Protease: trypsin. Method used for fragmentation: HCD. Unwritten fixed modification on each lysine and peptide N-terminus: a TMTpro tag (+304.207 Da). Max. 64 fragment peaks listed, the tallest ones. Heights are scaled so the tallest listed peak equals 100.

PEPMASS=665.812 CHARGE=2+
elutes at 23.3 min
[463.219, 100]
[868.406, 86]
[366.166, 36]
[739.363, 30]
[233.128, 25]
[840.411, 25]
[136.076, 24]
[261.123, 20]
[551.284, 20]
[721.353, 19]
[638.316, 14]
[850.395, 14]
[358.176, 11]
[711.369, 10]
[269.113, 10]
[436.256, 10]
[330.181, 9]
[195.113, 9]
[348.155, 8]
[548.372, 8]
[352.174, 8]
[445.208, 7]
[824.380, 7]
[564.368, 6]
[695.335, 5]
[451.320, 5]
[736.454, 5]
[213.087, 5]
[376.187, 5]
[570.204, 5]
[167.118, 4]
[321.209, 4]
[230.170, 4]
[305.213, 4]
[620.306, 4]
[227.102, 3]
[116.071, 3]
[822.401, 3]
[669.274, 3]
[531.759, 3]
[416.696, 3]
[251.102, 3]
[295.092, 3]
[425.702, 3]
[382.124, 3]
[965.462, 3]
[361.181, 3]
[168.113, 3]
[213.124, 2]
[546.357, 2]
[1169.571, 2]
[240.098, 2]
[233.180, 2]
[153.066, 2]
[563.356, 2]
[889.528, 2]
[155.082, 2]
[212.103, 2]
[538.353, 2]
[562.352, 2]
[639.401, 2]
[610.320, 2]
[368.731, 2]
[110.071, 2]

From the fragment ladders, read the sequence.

A neutral mass of 1329.609 Da follows from the precursor at m/z 665.812 with charge 2+.

y ions: C-terminus first, starting mass water plus a proton (19.018):
y2 269.113: +250.095 = perhaps C + F, or S + Y (order unknown)
y3 366.166: +97.053 = P
y4 463.219: +97.053 = P
The last y ion falls 867.40 short of MH+, which corresponds to residues left unassigned

The b ions, taken from the N-terminus, build up from a proton (1.007):
b1 436.256: +435.249 = M with the terminal +304.21
b2 551.284: +115.028 = D
b3 638.316: +87.032 = S
b4 739.363: +101.047 = T
b5 868.406: +129.043 = E
b6 965.462: +97.056 = P
Gap from the last b ion to MH+ - H2O: 347.14 = residues left unassigned

That gives MDSTEPP(250.095 Da); these steps do not settle the rest.

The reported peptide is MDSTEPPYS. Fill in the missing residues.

250.095 = YS (calculated 250.095)
Peptide mass: 1329.608 Da (calculated).

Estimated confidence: 99%
Annotation: {"Y immonium": 136.076, "internal PP-28": 167.118, "internal PP": 195.113, "internal EP": 227.102, "internal PY-28": 233.128, "y2-18": 251.102, "internal PY": 261.123, "y2": 269.113, "tag ion": 305.213, "y3-18": 348.155, "internal PPY": 358.176, "y3": 366.166, "b1": 436.256, "y4-18": 445.208, "y4": 463.219, "b2": 551.284, "a3": 610.320, "b3-18": 620.306, "b3": 638.316, "a4": 711.369, "b4-18": 721.353, "b4": 739.363, "a5": 840.411, "b5-18": 850.395, "b5": 868.406, "b6": 965.462}